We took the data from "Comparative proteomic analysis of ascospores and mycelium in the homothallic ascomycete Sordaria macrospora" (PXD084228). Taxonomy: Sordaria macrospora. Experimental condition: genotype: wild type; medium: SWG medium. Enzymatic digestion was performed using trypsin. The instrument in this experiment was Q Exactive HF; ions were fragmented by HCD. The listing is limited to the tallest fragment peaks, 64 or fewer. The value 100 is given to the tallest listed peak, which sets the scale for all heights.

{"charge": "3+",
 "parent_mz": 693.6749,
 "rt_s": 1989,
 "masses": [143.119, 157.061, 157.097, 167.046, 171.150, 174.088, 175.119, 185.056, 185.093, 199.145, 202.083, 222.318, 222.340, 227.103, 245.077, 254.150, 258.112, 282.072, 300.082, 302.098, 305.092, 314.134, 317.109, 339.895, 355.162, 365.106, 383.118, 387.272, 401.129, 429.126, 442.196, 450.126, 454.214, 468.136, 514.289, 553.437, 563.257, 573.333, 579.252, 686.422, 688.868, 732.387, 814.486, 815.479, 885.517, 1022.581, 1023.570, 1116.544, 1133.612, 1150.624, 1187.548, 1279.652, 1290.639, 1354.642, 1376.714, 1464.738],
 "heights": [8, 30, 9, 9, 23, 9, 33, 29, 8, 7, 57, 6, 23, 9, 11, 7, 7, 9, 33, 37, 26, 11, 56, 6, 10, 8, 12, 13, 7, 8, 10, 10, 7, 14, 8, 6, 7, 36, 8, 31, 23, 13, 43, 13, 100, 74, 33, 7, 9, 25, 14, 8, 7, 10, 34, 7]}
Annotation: 175.119 is y1 +R, 387.272 is y3 +VL, 573.333 is y5 +GE, 686.422 is y6 +L, 814.486 is y7 +Q, 885.517 is y8 +A, 1022.581 is y9 +H, 1150.624 is y10 +Q, 1279.652 is y11 +E, 1376.714 is y12 +P, 688.868 is y12^2, 732.387 is y13^2 +S, 202.083 is b2 +SN, 317.109 is b3 +D, 1133.612 is y10-NH3, 185.056 is b2-NH3, 300.082 is b3-NH3, 429.126 is b4-NH3, 174.088 is a2, 157.097 is int. SP-CO, 185.093 is int. SP, 227.103 is int. PE, 245.077 is int. DE, 302.098 is int. DEG, 314.134 is int. SPE, 355.162 is int. PEQ, 442.196 is int. SPEQ, 563.257 is int. PEQHA
Interpretation: SNDEGISPEQHAQLGEVLR [99%]
Modifications: none | Monoisotopic mass: 2078.0029 Da | Precursor error: +0.0 ppm | Backbone bonds with an ion: 13 of 18 | Protein: Uncharacterized protein (SMACR_08610, A0A8S8ZIB3) | Taxon: Sordaria macrospora | Measured neutral mass: 2078.003 Da | Order not fixed by the main ion series: S1-N2, E4-I6, G15-E16, V17-L18